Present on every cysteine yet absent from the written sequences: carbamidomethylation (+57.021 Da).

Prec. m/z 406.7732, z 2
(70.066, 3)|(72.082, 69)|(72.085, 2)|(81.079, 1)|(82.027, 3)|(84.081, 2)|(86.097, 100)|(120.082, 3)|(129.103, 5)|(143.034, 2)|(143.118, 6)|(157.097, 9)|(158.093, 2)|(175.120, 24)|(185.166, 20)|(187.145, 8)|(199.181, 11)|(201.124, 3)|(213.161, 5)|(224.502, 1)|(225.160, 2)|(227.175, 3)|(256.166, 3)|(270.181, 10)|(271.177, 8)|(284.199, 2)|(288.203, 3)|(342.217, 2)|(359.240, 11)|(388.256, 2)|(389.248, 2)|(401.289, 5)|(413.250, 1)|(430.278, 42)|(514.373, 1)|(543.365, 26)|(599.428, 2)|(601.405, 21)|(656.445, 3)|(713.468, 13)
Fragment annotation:
- 175.12: y1
- 288.20: y2
- 359.24: y3
- 430.28: y4
- 543.37: y5
- 656.45: y6
- 713.47: y7
- 157.10: b2
- 270.18: b3
- 158.09: y1-NH3
- 271.18: y2-NH3
- 342.22: y3-NH3
- 413.25: y4-NH3
- 129.10: a2
- 199.18: LL-CO internal
- 227.18: LL internal
- 256.17: LAA internal
- 284.20: GLL internal
- 72.08: imm. V
- 86.10: imm. L/I
Match: VGLLAALR
Confidence: high, 99%
Molecular formula: C37H69N11O9 | Precursor error: +4.8 ppm | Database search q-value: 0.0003 | Species: Sordaria macrospora | Neutral mass: 811.532 Da | Order not fixed by the main ion series: none

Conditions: The origin of the sample is Sordaria macrospora. Experimental condition: genotype: wild type; medium: SWG medium. Digestion: trypsin. Fragmentation: HCD; instrument: Q Exactive HF.